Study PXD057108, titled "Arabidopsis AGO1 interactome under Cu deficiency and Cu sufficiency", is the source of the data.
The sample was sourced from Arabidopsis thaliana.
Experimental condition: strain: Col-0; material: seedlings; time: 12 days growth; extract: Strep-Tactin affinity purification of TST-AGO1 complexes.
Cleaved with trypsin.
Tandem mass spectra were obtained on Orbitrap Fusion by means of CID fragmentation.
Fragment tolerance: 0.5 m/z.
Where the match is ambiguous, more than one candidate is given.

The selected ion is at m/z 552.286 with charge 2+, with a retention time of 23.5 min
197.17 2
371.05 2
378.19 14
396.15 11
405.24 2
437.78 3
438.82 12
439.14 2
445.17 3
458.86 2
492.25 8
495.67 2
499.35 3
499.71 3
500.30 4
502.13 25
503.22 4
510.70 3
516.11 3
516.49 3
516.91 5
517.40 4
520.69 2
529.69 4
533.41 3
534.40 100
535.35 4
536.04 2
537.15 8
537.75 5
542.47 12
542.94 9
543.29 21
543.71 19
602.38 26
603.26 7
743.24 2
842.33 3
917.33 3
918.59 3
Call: VMRDPSGVSR
Match probability: 90%
Competing matches: none found
Mods: none
Molecular formula: C44H78N16O15S
Monoisotopic mass: 1102.5553 Da
Intensity explained: 25%
Bonds covered: 3 of 9
Observed mass: 1102.557 Da
Residues whose order the peaks leave open: V1-D4, P5-G7, S9-R10
Ions assigned: y6+ 602.38, b4+ 502.13, b7+ 743.24, b8+ 842.33, parent-H2O++ 543.29, b4+ iso1 503.22, y6+ iso1 603.26